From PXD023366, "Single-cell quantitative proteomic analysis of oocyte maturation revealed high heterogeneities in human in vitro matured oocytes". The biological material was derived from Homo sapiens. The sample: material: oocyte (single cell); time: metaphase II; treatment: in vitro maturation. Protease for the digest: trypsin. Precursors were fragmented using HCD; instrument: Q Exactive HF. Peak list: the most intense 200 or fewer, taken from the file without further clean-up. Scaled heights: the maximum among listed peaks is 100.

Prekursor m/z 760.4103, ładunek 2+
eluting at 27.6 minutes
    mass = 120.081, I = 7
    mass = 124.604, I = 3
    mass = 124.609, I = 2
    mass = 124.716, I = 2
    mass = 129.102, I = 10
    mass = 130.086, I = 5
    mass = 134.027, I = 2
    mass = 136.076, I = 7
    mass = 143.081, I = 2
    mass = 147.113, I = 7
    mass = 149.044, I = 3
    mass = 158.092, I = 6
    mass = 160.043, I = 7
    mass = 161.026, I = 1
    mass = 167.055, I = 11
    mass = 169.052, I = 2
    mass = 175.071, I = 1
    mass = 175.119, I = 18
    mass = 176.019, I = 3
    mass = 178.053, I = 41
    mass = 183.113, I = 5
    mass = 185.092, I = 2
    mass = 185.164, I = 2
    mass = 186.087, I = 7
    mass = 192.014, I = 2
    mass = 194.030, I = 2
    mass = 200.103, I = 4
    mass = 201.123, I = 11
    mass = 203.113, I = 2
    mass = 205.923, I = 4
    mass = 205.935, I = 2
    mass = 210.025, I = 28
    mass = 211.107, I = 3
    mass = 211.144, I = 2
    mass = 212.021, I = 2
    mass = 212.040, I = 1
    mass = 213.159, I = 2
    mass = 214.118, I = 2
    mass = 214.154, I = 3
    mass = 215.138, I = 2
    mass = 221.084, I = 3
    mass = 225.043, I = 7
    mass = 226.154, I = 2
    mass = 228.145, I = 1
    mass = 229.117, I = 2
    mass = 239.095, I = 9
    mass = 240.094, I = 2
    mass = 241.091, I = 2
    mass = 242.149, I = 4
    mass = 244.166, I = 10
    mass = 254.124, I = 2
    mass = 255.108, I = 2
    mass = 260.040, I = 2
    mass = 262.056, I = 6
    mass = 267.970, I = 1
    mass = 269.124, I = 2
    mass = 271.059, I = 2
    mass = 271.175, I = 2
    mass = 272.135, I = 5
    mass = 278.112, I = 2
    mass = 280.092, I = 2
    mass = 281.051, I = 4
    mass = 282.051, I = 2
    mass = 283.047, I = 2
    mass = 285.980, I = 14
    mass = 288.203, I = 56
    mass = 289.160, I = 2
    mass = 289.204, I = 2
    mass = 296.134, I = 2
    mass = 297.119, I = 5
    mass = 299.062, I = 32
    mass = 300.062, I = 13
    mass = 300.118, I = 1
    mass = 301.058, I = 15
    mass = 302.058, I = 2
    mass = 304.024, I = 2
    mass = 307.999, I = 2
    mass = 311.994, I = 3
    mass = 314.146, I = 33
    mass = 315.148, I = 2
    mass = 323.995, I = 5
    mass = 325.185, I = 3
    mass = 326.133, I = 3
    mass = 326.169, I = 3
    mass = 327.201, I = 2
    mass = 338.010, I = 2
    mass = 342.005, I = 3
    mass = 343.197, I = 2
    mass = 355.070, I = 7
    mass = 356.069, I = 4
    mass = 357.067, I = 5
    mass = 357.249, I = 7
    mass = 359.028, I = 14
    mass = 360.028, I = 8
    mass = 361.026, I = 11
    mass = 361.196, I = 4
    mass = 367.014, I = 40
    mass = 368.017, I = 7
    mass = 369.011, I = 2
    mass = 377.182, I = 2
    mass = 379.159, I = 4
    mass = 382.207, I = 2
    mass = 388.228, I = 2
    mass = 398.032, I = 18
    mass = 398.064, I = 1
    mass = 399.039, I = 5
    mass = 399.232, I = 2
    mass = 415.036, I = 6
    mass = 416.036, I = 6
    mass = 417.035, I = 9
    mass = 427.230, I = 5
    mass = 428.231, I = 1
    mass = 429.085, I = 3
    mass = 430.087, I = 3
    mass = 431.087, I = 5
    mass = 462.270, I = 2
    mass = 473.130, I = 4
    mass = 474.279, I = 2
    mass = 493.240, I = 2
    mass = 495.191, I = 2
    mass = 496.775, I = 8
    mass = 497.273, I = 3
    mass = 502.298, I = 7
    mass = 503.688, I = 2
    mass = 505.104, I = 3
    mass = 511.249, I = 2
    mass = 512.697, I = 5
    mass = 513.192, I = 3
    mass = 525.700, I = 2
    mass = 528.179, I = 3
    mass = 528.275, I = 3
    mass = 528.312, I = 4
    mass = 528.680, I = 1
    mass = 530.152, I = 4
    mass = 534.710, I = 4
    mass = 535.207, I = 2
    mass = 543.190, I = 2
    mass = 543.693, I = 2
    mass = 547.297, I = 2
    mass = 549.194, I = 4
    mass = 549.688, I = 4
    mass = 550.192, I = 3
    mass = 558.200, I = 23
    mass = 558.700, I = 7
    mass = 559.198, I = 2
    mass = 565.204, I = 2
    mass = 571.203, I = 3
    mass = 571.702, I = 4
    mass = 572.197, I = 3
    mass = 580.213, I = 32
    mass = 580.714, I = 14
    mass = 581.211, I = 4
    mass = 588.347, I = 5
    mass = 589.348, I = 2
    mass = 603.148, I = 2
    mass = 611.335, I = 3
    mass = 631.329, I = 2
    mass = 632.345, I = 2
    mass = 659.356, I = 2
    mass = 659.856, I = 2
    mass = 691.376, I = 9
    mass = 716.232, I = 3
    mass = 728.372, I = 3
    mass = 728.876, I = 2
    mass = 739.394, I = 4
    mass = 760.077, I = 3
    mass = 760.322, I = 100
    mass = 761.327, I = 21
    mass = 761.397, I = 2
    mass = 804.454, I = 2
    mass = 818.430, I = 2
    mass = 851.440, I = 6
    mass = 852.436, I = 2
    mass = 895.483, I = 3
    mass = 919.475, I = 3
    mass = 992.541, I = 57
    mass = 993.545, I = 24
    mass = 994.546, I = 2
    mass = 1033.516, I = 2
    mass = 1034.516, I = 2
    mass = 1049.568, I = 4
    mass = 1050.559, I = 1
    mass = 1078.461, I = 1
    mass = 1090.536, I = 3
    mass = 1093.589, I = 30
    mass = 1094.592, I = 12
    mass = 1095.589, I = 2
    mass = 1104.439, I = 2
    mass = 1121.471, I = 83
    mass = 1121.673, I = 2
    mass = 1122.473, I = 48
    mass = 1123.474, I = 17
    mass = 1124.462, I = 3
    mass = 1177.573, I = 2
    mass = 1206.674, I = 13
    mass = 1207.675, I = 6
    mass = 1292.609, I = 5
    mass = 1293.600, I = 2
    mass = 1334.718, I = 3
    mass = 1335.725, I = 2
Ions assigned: 158.092 (a2); 175.119 (y1); 186.087 (b2); 296.134 (b3-H2O); 297.119 (b3-NH3); 314.146 (b3); 315.148 (b3 isotope); 325.185 (int QIT-H2O); 343.197 (int QIT); 361.196 (y2); 382.207 (int PGVQ); 399.232 (a4); 427.230 (b4); 428.231 (b4 isotope); 474.279 (y3); 496.775 (y8 2+); 497.273 (y8 2+ isotope); 511.249 (b5-NH3); 528.275 (b5); 547.297 (y9 2+); 611.335 (y4); 659.356 (y11-NH3 2+); 659.856 (y11-NH3 2+ isotope); 739.394 (y5); 895.483 (y7); 992.541 (y8); 993.545 (y8 isotope); 994.546 (y8 2nd isotope); 1093.589 (y9); 1094.592 (y9 isotope); 1095.589 (y9 2nd isotope); 1206.674 (y10); 1207.675 (y10 isotope); 1334.718 (y11); 1335.725 (y11 isotope)
Candidates, best first:
  NAQITPGVQHLWR [99%]
Monoisotopic mass: 1518.8055 Da
Cleavages seen: 10 of 12
Protein's organism: Homo sapiens
Observed mass: 1518.806 Da
Residues the ladder does not order: N1-A2, G7-V8